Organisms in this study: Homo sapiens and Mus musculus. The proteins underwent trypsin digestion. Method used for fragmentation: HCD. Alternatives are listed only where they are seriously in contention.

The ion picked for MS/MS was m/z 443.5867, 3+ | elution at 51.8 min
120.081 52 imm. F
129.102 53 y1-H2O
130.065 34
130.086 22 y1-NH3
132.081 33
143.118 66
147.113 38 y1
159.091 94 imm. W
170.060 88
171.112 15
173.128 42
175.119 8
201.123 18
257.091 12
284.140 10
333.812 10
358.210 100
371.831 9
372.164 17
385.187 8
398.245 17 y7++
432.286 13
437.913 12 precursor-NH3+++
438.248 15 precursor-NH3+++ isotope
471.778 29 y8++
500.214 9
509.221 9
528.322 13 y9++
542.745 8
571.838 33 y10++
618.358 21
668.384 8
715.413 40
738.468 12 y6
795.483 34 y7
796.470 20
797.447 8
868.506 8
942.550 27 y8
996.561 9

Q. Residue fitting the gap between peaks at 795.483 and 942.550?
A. A gap of 147.067 fits phenylalanine (F), residue mass 147.068.

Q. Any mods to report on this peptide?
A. Nope.

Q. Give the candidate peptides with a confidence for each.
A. WSLFGPRPLQK
Certainty: confident

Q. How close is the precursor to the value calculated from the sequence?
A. The theoretical m/z is 443.5873, which gives an error of -1.4 ppm.

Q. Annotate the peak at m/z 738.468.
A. At m/z 738.468: y6, corresponding to the last 6 residues (PRPLQK), charge 1+.